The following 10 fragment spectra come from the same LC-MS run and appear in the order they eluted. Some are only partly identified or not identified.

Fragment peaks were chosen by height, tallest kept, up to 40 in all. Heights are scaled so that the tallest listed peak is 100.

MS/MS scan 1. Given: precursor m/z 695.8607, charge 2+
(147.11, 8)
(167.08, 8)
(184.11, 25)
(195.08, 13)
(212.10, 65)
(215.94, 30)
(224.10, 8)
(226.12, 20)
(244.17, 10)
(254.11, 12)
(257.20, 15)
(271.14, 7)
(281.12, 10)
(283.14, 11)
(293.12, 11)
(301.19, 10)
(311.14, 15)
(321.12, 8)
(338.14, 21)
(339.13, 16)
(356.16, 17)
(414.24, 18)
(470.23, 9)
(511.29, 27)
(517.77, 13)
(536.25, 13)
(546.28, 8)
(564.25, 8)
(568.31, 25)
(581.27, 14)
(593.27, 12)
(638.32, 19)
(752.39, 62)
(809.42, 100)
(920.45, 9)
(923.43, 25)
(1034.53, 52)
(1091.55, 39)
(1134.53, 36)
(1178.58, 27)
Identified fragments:
y1+: 147.11
b2+: 257.20
y8+: 923.43
y10+: 1134.53
Assignment: KKPNPGGELC[+57.0215]YK (prob. 90%)
Chemical formula: C61H99N17O18S; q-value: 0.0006; Observed mass: 1389.707 Da

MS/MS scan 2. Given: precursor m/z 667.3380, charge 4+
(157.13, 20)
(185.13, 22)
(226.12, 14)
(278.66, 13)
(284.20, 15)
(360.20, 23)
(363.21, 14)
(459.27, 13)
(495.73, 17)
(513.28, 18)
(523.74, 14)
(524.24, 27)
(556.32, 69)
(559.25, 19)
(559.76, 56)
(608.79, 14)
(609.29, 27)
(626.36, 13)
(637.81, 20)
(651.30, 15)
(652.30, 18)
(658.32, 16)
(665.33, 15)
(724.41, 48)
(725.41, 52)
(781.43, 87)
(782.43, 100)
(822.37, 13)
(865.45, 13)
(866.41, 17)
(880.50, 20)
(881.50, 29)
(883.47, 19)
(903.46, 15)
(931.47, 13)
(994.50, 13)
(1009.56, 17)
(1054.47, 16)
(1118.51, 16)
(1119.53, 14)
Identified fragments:
a2+: 157.13
b2+: 185.13
y6++: 278.66
b3+: 284.20
y4+: 360.20
y5+: 459.27
y6+: 556.32
y9-H2O+: 865.45
y9+: 883.47
Assignment: ALVAPHVNNHHNHQVDPTEPVGGAR (prob. 90%)
Chemical formula: C114H176N40O35; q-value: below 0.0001; Observed mass: 2665.323 Da

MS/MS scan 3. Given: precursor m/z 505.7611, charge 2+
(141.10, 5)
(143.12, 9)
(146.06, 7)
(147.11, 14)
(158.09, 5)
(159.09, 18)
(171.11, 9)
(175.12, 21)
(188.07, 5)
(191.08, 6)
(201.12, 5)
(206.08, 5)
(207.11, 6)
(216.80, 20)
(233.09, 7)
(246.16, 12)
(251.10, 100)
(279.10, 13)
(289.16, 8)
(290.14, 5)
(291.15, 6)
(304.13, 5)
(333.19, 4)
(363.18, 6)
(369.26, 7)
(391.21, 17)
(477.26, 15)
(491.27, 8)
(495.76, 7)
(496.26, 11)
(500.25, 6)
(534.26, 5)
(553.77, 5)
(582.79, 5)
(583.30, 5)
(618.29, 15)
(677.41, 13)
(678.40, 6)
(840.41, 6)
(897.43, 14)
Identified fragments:
a2+: 143.12
y1+: 147.11
b2+: 171.11
y8+: 840.41
y9+: 897.43
Assignment: LGGTSDSFVK (prob. 90%)
Chemical formula: C44H71N11O16; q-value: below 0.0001; Observed mass: 1009.508 Da

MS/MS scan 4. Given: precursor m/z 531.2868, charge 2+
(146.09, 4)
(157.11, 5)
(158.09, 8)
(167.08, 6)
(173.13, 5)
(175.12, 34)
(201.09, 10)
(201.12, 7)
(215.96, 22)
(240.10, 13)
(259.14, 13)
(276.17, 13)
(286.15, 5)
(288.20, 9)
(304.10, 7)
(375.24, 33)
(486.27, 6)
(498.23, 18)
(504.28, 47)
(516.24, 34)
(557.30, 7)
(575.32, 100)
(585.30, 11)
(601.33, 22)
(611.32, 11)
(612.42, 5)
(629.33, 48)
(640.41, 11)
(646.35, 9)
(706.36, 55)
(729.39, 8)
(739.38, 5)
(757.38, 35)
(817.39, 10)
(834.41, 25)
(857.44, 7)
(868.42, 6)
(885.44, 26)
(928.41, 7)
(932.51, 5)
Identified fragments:
y2-NH3+: 201.12
y5-H2O+: 486.27
y5+: 504.28
y6-H2O+: 557.30
y6+: 575.32
b6-H2O+: 611.32
b6+: 629.33
Assignment: LEMLAASQAK (prob. 90%)
Chemical formula: C45H80N12O15S; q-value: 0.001; Observed mass: 1060.559 Da
Likely co-fragmented peptide: ERETLQQMAEVTR (3+, m/z 530.93): y1+ 175.12, y2+ 276.17, b2+ 286.15, y3+ 375.24, b4+ 516.24, y6+ 706.36, b6+ 757.38, y7+ 834.41, b7+ 885.44

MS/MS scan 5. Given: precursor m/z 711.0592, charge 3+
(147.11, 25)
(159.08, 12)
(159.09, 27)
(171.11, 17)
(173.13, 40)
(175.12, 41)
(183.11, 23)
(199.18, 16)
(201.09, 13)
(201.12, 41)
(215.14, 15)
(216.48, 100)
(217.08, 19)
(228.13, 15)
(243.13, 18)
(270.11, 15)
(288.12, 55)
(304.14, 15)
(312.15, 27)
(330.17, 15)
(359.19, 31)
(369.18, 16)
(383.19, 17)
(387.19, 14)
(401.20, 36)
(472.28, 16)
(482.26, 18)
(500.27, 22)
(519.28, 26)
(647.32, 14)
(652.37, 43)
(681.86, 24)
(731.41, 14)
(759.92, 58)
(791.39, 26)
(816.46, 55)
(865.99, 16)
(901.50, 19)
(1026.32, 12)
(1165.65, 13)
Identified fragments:
int(AV): 171.11
a2+: 173.13
y1+: 175.12
b2-H2O+: 183.11
int(EA): 201.09
b2+: 201.12
int(SE): 217.08
int(GAV): 228.13
int(SEA-H2O): 270.11
int(SEA): 288.12
b3-H2O+: 312.15
b3+: 330.17
b4-H2O+: 383.19
int(SEAV): 387.19
b4+: 401.20
a5+: 472.28
b5-H2O+: 482.26
b5+: 500.27
y10++: 519.28
b7-H2O+: 652.37
y13++: 681.86
y14++: 731.41
y15++: 759.92
y16++: 816.46
y17++: 865.99
y18++: 901.50
Assignment: LSEAVLGVPLDGGDRHGAVLR (prob. 90%)
Chemical formula: C92H155N29O29; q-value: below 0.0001; Observed mass: 2130.156 Da

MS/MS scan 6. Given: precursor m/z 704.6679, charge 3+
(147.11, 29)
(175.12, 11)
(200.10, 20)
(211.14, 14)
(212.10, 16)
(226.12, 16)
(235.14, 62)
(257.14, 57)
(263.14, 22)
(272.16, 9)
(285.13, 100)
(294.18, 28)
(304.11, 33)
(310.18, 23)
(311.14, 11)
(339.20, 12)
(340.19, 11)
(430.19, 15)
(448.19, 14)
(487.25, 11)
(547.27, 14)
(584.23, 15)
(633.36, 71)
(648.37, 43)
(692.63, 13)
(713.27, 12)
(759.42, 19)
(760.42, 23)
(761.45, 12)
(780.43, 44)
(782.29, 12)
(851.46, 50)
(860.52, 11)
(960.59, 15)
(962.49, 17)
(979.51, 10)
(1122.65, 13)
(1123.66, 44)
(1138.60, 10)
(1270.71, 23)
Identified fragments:
y1+: 147.11
a2+: 235.14
b2+: 263.14
y2+: 294.18
int(FPLE): 487.25
int(PNGAED): 584.23
y5+: 633.36
y6+: 780.43
y7+: 851.46
y8-NH3+: 962.49
y8+: 979.51
Assignment: VYPNGAEDESAQAFPLEFK (prob. 90%)
Chemical formula: C96H138N22O32; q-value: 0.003; Observed mass: 2110.982 Da
Likely co-fragmented peptide: HFYVVIPQIYK (2+, m/z 703.90): b2+ 285.13, y2+ 310.18, b3+ 448.19, b4+ 547.27, y5+ 648.37, b6+ 759.42, y6+ 761.45, y7+ 860.52, y9+ 1122.65

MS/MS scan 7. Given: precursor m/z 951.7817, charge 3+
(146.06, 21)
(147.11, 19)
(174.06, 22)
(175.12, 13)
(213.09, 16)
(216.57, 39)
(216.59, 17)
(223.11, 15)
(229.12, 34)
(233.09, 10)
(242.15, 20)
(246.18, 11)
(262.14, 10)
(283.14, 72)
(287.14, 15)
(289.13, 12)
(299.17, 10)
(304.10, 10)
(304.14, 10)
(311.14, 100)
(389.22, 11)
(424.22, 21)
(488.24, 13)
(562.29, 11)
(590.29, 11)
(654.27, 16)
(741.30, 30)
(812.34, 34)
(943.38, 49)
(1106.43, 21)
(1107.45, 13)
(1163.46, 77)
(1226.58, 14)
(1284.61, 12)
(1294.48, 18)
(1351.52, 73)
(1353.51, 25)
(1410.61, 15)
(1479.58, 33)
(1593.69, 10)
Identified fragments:
a1+: 146.06
y1+: 147.11
b1+: 174.06
b2+: 287.14
y4+: 562.29
y20++: 1226.58
y11+: 1410.61
Assignment: [+42.0106]-MIDPDFTDKPKLPENYTDETWQK (prob. 90%)
Chemical formula: C128H189N29O43S; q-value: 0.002; Observed mass: 2852.323 Da

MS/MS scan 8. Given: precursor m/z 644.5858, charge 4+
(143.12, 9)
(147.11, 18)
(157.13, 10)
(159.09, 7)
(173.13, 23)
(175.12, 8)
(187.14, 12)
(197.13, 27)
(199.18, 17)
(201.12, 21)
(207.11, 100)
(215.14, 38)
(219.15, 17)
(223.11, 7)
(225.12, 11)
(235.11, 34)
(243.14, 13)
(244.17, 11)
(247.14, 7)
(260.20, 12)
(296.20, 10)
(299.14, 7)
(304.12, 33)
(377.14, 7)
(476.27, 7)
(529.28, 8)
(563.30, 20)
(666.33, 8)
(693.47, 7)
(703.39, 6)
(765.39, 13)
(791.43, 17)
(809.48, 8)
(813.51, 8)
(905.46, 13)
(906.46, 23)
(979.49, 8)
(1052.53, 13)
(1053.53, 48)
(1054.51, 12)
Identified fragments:
y1+: 147.11
a2+: 215.14
b2-H2O+: 225.12
b2+: 243.14
y5+: 529.28
y6+: 666.33
y13++: 703.39
y7+: 765.39
y9+: 979.49
Assignment: ELVDTAHSM[+15.9949]GITVLLDVVHSHASK (prob. 90%)
Chemical formula: C111H183N31O37S; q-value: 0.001; Observed mass: 2574.314 Da

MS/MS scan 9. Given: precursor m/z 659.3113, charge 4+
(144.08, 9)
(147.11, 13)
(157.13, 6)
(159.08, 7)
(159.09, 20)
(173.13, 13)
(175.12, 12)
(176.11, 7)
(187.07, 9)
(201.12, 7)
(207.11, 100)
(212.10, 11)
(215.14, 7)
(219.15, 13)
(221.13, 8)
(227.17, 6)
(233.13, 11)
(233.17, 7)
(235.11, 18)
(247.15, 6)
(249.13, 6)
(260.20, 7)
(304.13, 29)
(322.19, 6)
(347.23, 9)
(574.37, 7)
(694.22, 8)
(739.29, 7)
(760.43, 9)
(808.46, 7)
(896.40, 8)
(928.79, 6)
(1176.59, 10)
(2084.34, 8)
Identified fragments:
y1+: 147.11
imm. W: 159.09
int(LS-CO): 173.13
int(LS): 201.12
a2+: 207.11
int(LT): 215.14
int(FT-CO): 221.13
b2+: 235.11
int(FT): 249.13
y2+: 260.20
y3+: 347.23
y5+: 574.37
y6+: 760.43
y9+: 1176.59
Assignment: SFFTDDDKHDHLTWEWNLSIK (prob. 90%)
Chemical formula: C121H168N30O37; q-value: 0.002; Observed mass: 2633.216 Da

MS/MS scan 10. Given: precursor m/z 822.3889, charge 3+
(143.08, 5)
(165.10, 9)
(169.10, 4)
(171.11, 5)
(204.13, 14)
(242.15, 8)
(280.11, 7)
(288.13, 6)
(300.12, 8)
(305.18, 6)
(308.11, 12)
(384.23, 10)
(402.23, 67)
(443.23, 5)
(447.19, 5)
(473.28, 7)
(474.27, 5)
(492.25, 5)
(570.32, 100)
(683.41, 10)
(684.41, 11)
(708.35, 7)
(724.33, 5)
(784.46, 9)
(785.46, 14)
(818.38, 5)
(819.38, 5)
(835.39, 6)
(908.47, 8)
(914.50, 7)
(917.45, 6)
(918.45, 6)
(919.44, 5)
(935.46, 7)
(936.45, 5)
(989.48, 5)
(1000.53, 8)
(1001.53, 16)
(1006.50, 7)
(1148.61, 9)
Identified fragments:
b2+: 143.08
y2+: 204.13
y6+: 708.35
y8+: 908.47
Assignment: AAEDYGVTKTDMFQTVDLFEGK (prob. 60%)
Observed mass: 2464.145 Da

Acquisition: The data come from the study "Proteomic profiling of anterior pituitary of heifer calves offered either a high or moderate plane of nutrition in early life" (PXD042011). The sample analysed here came from Bos taurus. Experimental condition: material: anterior pituitary; time: 21 weeks of age. The protein sample was treated with trypsin for digestion. Instrument = Q Exactive HF; fragmentation = HCD.